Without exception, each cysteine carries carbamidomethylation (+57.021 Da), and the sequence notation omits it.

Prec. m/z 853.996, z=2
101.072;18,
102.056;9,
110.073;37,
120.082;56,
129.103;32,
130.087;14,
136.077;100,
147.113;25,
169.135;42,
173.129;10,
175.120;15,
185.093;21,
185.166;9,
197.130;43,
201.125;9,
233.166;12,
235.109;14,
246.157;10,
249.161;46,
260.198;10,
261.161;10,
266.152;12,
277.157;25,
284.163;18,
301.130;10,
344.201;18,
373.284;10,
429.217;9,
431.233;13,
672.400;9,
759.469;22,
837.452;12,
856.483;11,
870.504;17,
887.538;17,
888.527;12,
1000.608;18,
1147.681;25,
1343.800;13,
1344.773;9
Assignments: y1 +K = 147.113; y2 +L = 260.198; y3 +L = 373.284; y7 = 759.469; y9 +IQ = 1000.608; y10 +F = 1147.681; y12 +PV = 1343.800; y12 2+ = 672.400; b2 +LY = 277.157; y1-H2O = 129.103; y1-NH3 = 130.087; y8-NH3 = 870.504; a2 = 249.161; internal PV-CO = 169.135; internal SP = 185.093; internal PV = 197.130; internal FI-CO = 233.166; internal FI = 261.161; internal SPV-H2O = 266.152; internal SPV = 284.163; internal PVF = 344.201; internal SPVF = 431.233; imm. Q = 101.072; imm. F = 120.082; imm. Y = 136.077
Peptide matches:
1. LYSPVFIQGTIDLLK (0.99)
Share of listed intensity explained: 77%
Backbone bonds with an ion: 8 of 14
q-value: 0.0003
Taxon: Candida albicans
Measured neutral mass: 1705.977 Da
Order not fixed by the main ion series: L1-Y2, P4-V5, I7-Q8, G9-D12

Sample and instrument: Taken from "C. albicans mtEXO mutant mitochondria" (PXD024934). Sample organism: Candida albicans. Proteins were subjected to digestion with trypsin. Instrument: LTQ Orbitrap Elite; fragmentation: HCD.